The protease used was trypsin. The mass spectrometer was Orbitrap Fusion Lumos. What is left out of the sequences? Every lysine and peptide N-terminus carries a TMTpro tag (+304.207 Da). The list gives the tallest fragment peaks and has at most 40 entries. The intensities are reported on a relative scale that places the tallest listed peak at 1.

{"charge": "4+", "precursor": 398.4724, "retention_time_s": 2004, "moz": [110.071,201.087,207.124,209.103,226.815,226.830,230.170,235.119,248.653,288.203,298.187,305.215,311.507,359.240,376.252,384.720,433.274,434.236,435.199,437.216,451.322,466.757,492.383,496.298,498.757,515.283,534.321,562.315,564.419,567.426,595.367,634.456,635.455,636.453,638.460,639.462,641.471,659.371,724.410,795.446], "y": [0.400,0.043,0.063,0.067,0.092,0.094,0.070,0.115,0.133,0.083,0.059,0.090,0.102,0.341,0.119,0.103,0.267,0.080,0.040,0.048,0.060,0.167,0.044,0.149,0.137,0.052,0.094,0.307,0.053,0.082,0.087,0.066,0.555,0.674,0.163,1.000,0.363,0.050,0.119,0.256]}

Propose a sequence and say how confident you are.
AGEPHAEVHALR, 99%

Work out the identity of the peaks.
{"y2": 288.20, "y3": 359.24, "y4": 496.30, "y4 2+": 248.65, "y5": 595.37, "y5 2+": 298.19, "y6": 724.41, "y7": 795.45, "y8 2+": 466.76, "y8 3+": 311.51, "y9 2+": 515.28, "b1": 376.25, "b2": 433.27, "b3": 562.32, "b4": 659.37, "b6 2+": 434.24, "b7 2+": 498.76, "a3": 534.32, "int. AE": 201.09, "int. PH-CO": 207.12, "int. HA": 209.10, "int. PH": 235.12, "int. EPHA": 435.20, "int. HAEV": 437.22, "immonium H": 110.07, "cleaved tag": 305.22}

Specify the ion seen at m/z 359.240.
m/z 359.240, ion y3, the last 3 residues (ALR), charge 1+.

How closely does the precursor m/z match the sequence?
That is an error of +0.4 ppm, since the calculated m/z is 398.4722.

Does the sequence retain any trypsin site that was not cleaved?
Missed sites: 0.